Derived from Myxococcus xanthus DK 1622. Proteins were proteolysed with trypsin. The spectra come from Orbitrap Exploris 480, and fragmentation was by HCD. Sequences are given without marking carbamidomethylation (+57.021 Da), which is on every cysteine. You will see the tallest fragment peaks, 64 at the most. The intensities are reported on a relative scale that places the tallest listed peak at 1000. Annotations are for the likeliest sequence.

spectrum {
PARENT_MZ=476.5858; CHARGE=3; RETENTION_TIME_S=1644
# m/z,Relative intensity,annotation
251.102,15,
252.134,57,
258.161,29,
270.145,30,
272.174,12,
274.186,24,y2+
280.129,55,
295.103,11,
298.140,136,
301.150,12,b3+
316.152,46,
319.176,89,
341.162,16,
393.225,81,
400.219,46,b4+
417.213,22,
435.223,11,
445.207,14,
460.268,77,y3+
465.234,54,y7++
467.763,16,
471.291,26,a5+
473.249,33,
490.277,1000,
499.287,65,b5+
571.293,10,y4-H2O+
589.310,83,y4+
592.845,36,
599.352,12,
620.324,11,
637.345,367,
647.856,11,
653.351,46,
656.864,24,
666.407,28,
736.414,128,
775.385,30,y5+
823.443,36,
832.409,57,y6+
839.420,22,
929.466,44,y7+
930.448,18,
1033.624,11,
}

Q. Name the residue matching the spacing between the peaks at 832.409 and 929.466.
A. Measured gap 97.057 versus residue mass 97.053: a match to proline (P).

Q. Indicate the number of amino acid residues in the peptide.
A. Residue count: 12.

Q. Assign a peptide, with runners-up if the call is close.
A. KGDVVPGWEWVR
Confidence: 99%

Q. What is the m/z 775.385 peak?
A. m/z 775.385 corresponds to y5+, i.e. the last 5 residues (WEWVR), charge 1+.

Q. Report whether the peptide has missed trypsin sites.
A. The sequence shows 1: after K1.

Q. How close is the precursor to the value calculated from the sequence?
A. The theoretical m/z is 476.5859, which gives an error of -0.1 ppm.